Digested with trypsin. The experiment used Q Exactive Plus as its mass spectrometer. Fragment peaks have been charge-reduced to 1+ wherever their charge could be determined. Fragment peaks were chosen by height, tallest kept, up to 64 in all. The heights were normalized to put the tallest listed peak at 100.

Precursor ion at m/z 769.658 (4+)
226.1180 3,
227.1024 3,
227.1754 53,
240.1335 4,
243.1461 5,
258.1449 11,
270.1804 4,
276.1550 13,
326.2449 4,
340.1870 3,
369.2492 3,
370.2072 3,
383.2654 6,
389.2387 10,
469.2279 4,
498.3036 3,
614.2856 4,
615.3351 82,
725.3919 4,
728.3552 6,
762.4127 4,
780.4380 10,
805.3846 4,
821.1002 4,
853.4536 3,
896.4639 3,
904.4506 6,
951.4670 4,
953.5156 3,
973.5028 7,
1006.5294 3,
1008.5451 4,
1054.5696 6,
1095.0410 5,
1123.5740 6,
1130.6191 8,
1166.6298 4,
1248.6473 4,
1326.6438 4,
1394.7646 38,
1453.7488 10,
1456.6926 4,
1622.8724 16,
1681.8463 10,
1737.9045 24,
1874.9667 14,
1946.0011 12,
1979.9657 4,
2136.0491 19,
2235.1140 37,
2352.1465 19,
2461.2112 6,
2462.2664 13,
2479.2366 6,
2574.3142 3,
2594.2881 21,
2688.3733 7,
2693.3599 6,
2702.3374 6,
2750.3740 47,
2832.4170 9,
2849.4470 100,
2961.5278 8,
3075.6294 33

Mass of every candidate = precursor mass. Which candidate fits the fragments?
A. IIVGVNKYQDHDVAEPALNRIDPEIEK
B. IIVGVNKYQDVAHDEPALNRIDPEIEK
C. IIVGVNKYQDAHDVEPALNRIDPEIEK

Answer: C

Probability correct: 99%
Fragment matches: 227.1024 [EP internal]; 227.1754 [b2]; 243.1461 [NK internal]; 258.1449 [y2-H2O]; 270.1804 [IVG internal]; 276.1550 [y2]; 326.2449 [b3]; 340.1870 [PEI internal]; 369.2492 [IVGV internal]; 370.2072 [VGVN internal]; 383.2654 [b4]; 389.2387 [y3]; 469.2279 [PEIE internal]; 615.3351 [y5]; 762.4127 [y13 2+]; 821.1002 [b22 3+]; 853.4536 [b23 3+]; 896.4639 [b24 3+]; 973.5028 [y17 2+]; 1095.0410 [y19 2+]; 1130.6191 [b10]; 1394.7646 [y12]; 1453.7488 [b13]; 1622.8724 [y14]; 1681.8463 [b15]; 1737.9045 [y15]; 1874.9667 [y16]; 1946.0011 [y17]; 2352.1465 [y20]; 2594.2881 [y22]; 2693.3599 [y23]; 2750.3740 [y24]; 2832.4170 [y25-NH3]; 2849.4470 [y25]; 3075.6294 [p]